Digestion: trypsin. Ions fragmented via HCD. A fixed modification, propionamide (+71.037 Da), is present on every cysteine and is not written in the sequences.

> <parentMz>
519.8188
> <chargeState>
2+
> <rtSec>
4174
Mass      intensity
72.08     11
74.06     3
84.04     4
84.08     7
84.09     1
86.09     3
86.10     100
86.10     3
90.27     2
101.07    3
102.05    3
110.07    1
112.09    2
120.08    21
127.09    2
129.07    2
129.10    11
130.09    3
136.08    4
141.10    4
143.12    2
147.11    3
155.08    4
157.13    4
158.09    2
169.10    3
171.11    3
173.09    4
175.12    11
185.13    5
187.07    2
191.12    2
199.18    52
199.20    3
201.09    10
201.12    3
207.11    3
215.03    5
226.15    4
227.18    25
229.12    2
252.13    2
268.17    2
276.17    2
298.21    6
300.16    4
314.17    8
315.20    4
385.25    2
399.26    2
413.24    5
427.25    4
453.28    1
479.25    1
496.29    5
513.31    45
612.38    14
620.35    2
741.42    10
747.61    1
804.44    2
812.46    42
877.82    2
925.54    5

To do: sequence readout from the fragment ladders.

Precursor (2+) at m/z 519.8188: neutral mass 1037.623 Da.

y series, read from the C-terminus, starting from water plus a proton (19.018):
y1 175.12: +156.10 = R
y(n) 513.31: +338.19 = a gap that this step does not resolve
y(n) 612.38: +99.07 = V
y(n) 741.42: +129.04 = E
y(n) 812.46: +71.04 = A
y(n) 925.54: +113.08 = L/I
Delta (MH+ - last y): 113.09 = L/I

In the b series, reading runs from the N-terminus and begins at a proton (1.007):
b2 227.18: +226.17 = perhaps L/I + L/I
b3 298.21: +71.03 = A
b4 427.25: +129.04 = E

Result: LLAEV<338.19>R, incomplete where a mass is shown. L is written for L/I.

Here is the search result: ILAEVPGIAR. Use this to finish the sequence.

PGIA weighs 338.195, for the gap of 338.19.
Total: 1037.623 Da calculated, 1037.623 Da from the precursor.

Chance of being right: 99%
Fragment matches:
  72.08 immonium V
  84.04 immonium E-H2O
  86.10 immonium L/I
  102.05 immonium E
  112.09 immonium R-NH3
  127.09 internal PG-CO
  143.12 internal GI-CO
  155.08 internal PG
  157.13 internal LA-CO
  158.09 y1-NH3
  171.11 internal GI
  173.09 internal AE-CO
  175.12 y1
  185.13 internal LA
  199.18 a2
  201.09 internal AE
  201.12 internal EV-CO
  227.18 b2
  229.12 internal EV
  268.17 internal PGI
  298.21 b3
  300.16 internal AEV
  314.17 internal LAE
  413.24 internal LAEV
  427.25 b4
  496.29 y5-NH3
  513.31 y5
  612.38 y6
  741.42 y7
  812.46 y8
  925.54 y9